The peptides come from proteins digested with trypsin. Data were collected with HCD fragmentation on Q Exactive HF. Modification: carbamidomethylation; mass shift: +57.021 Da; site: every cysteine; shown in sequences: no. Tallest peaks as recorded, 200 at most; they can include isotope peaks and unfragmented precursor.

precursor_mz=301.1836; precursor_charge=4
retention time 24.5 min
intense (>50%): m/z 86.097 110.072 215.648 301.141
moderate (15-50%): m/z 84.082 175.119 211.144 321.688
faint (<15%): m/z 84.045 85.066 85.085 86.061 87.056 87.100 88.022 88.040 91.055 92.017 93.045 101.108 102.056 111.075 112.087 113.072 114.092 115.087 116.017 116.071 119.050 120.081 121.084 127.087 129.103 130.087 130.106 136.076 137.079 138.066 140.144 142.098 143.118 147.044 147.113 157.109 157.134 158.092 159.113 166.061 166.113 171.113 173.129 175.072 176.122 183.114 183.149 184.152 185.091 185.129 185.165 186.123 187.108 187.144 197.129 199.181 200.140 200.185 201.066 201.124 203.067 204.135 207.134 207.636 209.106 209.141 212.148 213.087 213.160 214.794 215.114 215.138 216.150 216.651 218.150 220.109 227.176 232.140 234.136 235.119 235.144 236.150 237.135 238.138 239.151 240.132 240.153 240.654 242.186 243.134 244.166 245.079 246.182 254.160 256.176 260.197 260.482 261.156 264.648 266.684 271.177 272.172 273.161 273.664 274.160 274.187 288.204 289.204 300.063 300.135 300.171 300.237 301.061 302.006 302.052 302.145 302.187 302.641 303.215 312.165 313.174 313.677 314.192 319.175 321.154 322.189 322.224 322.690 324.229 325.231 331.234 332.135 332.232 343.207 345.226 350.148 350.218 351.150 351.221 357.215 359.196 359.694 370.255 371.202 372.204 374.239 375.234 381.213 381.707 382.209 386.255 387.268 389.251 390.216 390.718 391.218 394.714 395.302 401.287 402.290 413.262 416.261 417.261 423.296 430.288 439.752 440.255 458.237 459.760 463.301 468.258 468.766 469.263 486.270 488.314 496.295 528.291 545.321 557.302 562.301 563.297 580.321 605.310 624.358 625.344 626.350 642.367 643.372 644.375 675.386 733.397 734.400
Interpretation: PIIVHPDVRR, very strong, 99%
PTMs: none
Molecular formula: C54H92N18O13
Monoisotopic mass: 1200.7091 Da
Share of listed intensity explained: 56%
Residues whose order the peaks leave open: P1-I2
Labelled peaks: 86.097: L/I immonium | 215.648: y3²⁺ | 110.072: H immonium | 321.688: y5²⁺ | 175.119: y1 | 211.144: b2 | 183.149: a2 | 237.135: int VH | 216.150: y3²⁺ 13C | 324.229: b3 | 199.181: int II-CO | 390.216: y6²⁺ | 642.367: y5 | 322.189: y5²⁺ 13C | 87.100: L/I immonium 13C | 273.161: y4²⁺ | 112.087: R-NH3 immonium | 350.218: int IVH | 625.344: y5-NH3 | 350.148: int HPD | 88.040: D immonium | 185.165: int IV-CO | 390.718: y6²⁺ 13C | 207.134: y3-NH3²⁺ | 209.141: int VH-CO | 643.372: y5 13C | 227.176: int II | 213.087: int PD | 439.752: y7²⁺ | 430.288: y3 | 111.075: H immonium 13C | 624.358: y5-H2O | 313.174: y5-NH3²⁺ | 214.794: y5³⁺ | 235.119: int HP | 413.262: y3-NH3 | 381.707: y6-NH3²⁺ | 325.231: b3 13C | 314.192: y2-NH3 | 212.148: b2 13C | 528.291: y4-NH3 | 158.092: y1-NH3 | 200.185: int II-CO 13C | 256.176: int VR | 216.651: y3²⁺ 13C2 | 381.213: y6-H2O²⁺ | 440.255: y7²⁺ 13C | 351.221: int IVH 13C | 496.295: y8²⁺ | 468.258: int PDVR | 213.160: int IV | 273.664: y4²⁺ 13C | 322.690: y5²⁺ 13C2 | 391.218: y6²⁺ 13C2 | 395.302: a4 | 626.350: y5-NH3 13C | 238.138: int VH 13C | 382.209: y6-NH3²⁺ 13C | 343.207: b9³⁺ | 423.296: b4 | 260.482: y6³⁺ | 371.202: int DVR | 313.677: y5-NH3²⁺ 13C | 463.301: int IIVH | 545.321: y4 | 264.648: y4-NH3²⁺ | 351.150: int HPD 13C | 185.091: int PD-CO | 207.636: y3-NH3²⁺ 13C | 157.109: y1-H2O | 184.152: a2 13C | 176.122: y1 13C | 644.375: y5 13C2 | 166.113: y2²⁺